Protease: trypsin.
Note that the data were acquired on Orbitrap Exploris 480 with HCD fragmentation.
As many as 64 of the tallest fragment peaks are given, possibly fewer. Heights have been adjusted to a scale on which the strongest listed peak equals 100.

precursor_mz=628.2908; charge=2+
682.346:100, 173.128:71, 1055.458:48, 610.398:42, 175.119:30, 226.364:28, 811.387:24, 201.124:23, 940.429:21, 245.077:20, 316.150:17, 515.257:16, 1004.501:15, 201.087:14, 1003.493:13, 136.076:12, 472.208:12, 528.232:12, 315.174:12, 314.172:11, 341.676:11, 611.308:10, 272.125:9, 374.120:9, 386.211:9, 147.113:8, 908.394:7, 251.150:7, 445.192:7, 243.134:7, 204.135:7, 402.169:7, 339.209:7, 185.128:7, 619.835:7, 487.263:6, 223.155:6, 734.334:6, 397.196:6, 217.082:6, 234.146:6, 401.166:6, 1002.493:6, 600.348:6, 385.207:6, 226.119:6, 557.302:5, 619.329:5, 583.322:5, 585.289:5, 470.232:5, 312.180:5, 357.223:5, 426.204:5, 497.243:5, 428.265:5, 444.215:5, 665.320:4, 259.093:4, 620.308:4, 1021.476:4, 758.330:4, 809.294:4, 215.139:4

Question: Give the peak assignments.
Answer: a2 at 173.128, y1 at 175.119, b2 at 201.124, int(DE-28) at 217.082, int(DE) at 245.077, int(EE) at 259.093, y2 at 312.180, b3 at 316.150, y5(2+) at 341.676, int(DEE) at 374.120, y6-18(2+) at 397.196, b4 at 445.192, y3 at 472.208, y8(2+) at 528.232, y4 at 585.289, y5-17 at 665.320, y5 at 682.346, y6 at 811.387, y7 at 940.429, y8 at 1055.458

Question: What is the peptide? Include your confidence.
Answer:
1. SLDEEPIC[+57.0215]HR, probability 0.99

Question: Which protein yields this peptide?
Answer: Protein phosphatase 1 regulatory subunit 12B (PPP1R12B, O60237), residues 711 to 720.

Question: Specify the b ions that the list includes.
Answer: b2, b3 and b4.

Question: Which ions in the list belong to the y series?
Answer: y1, y2, y3, y4, y5, y6, y7 and y8.

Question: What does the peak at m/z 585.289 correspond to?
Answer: That peak, m/z 585.289, is y4: the last 4 residues (ICHR), charge 1+.